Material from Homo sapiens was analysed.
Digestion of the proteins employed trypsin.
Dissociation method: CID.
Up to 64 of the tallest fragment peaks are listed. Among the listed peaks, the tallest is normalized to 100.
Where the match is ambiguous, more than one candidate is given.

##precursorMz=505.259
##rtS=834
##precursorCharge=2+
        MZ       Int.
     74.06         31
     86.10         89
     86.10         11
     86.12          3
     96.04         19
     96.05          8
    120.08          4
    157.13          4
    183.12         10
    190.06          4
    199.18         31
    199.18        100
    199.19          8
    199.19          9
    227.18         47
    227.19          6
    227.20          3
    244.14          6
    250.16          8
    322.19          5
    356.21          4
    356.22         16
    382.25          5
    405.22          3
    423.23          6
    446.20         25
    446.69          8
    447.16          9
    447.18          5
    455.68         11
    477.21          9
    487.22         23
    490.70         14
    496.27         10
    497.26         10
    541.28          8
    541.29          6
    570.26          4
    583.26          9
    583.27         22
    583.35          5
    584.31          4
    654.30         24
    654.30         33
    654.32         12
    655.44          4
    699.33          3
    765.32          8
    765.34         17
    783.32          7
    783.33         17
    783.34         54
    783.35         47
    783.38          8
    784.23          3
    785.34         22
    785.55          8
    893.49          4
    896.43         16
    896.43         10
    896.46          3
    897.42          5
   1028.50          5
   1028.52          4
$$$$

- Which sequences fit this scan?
  1) LLEAC(cam)TFR 99%

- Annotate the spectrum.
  {"86.10": "L/I immonium", "120.08": "F immonium", "199.18": "a2+", "227.18": "b2+", "322.19": "y2+", "356.22": "b3+", "405.22": "y3-H2O+", "423.23": "y3+", "583.27": "y4+", "654.30": "y5+", "765.34": "y6-H2O+", "783.35": "y6+", "896.43": "y7+"}